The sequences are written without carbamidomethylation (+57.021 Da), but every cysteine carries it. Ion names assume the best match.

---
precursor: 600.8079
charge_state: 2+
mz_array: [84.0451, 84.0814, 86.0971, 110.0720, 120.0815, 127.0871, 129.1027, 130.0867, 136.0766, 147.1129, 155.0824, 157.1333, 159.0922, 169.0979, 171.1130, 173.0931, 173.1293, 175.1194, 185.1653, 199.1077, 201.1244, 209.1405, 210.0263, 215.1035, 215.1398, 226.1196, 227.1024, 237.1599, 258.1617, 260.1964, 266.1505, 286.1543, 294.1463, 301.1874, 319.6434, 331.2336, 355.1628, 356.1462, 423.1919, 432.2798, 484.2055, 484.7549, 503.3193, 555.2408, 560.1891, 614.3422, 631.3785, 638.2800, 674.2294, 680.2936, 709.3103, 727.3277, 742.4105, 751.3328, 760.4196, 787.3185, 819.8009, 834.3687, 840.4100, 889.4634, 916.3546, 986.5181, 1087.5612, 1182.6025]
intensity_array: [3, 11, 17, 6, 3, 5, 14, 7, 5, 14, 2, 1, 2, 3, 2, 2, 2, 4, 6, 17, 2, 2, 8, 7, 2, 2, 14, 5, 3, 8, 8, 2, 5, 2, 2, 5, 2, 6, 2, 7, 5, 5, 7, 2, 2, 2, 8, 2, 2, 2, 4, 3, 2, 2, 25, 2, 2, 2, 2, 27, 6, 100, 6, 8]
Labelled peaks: 84.0451 E-H2O immonium | 84.0814 K-NH3 immonium | 86.0971 L/I immonium | 129.1027 y1-H2O | 130.0867 y1-NH3 | 147.1129 y1 | 155.0824 internal-AT-H2O | 171.1130 internal-TP-CO | 173.0931 internal-AT | 199.1077 internal-TP | 215.1035 b2 | 227.1024 internal-PE | 260.1964 y2 | 294.1463 b3-H2O | 331.2336 y3 | 356.1462 internal-PEE | 423.1919 b4-H2O | 432.2798 y4 | 484.2055 internal-PEEQ | 484.7549 y9-H2O(2+) | 503.3193 y5 | 555.2408 internal-PEEQA | 631.3785 y6 | 680.2936 b6-H2O | 742.4105 y7-H2O | 751.3328 b7-H2O | 760.4196 y7 | 889.4634 y8 | 986.5181 y9 | 1087.5612 y10
Possible identities:
  [Acetyl]-ATPEEQATALK | 99%
Mods: acetylation on the N-terminus; Elemental formula: C51H85N13O20; Monoisotopic mass: 1199.6034 Da; Matched intensity: 76%; Bond coverage: 10 of 10; From protein: Serine/threonine-protein phosphatase (BJF96_g5930, A0A2J8ESB3); Protein positions: 2-12; Order taken from the database: none

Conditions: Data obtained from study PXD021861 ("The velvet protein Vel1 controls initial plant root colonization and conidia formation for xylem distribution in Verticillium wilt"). Organism: Verticillium dahliae JR2. Digestion: trypsin. MS instrument: Q Exactive HF. Fragment peaks have been charge-reduced to 1+ wherever their charge could be determined.